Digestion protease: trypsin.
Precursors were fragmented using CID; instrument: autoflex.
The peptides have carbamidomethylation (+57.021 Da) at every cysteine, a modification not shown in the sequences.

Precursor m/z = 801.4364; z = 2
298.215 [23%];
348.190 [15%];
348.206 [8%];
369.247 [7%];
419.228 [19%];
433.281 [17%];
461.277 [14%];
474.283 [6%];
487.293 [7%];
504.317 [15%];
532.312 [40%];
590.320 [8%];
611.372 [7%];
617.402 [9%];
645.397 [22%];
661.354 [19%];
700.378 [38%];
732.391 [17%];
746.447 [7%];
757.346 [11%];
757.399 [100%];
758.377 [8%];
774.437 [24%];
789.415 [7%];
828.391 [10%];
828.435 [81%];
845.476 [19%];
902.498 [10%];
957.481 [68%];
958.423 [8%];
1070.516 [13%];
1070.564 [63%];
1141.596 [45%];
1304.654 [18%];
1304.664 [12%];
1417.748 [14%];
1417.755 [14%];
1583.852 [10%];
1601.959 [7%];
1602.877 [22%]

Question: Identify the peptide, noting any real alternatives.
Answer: LALYALEAGPEWIR
Assignment confidence: 0.99

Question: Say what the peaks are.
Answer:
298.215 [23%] b_3;
348.190 [15%] internal-ALY;
348.206 [8%] ?;
369.247 [7%] ?;
419.228 [19%] internal-ALYA;
433.281 [17%] a_4;
461.277 [14%] b_4;
474.283 [6%] y_3;
487.293 [7%] ?;
504.317 [15%] a_5;
532.312 [40%] b_5;
590.320 [8%] ?;
611.372 [7%] ?;
617.402 [9%] a_6;
645.397 [22%] b_6;
661.354 [19%] ?;
700.378 [38%] y_5;
732.391 [17%] ?;
746.447 [7%] a_7;
757.346 [11%] ?;
757.399 [100%] y_6;
758.377 [8%] ?;
774.437 [24%] b_7;
789.415 [7%] ?;
828.391 [10%] ?;
828.435 [81%] y_7;
845.476 [19%] b_8;
902.498 [10%] b_9;
957.481 [68%] y_8;
958.423 [8%] ?;
1070.516 [13%] ?;
1070.564 [63%] y_9;
1141.596 [45%] y_10;
1304.654 [18%] ?;
1304.664 [12%] y_11;
1417.748 [14%] y_12;
1417.755 [14%] ?;
1583.852 [10%] ?;
1601.959 [7%] ?;
1602.877 [22%] ?

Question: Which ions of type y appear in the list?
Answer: y3, y5, y6, y7, y8, y9, y10, y11 and y12.

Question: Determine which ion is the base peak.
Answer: m/z 757.399: y_6, the last 6 residues (GPEWIR), charge 1+.